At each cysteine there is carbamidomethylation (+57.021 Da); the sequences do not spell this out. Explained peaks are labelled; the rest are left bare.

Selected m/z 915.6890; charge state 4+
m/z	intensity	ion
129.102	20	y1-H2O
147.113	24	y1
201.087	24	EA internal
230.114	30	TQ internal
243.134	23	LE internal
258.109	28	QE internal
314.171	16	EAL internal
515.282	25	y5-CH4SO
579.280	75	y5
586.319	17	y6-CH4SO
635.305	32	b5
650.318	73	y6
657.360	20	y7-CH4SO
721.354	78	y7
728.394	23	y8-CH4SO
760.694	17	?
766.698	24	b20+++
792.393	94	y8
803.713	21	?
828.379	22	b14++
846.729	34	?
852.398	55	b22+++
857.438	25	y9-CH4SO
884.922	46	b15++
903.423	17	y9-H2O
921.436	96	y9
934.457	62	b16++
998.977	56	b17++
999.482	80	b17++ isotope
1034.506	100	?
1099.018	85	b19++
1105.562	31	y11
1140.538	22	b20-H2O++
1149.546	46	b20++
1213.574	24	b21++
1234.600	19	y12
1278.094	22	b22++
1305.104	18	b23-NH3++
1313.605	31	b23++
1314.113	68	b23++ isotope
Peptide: DLKYDPSENEDLHVLVEAETQEALEAAAGM(+15.99)VEK (confidence 99%)
Formula: C156H247N39O60S
Calculated monoisotopic mass: 3658.7196 Da
Mass error: +2.0 ppm
Backbone bonds with an ion: 16 of 32
Source protein: Splicing factor-like protein 1 (SF1, Q9LU44)
Neutral mass: 3658.727 Da
Residues whose order the peaks leave open: D1-D5, P6-V14, A18-E19, G29-E32

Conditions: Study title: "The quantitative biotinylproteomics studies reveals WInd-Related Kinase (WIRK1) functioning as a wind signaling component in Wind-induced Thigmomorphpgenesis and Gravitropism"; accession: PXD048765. The specimen is from Arabidopsis thaliana. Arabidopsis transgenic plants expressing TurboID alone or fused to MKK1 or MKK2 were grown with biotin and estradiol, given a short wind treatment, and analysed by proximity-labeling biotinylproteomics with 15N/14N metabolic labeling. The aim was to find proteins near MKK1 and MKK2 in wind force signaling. Spectra from Orbitrap Fusion Lumos.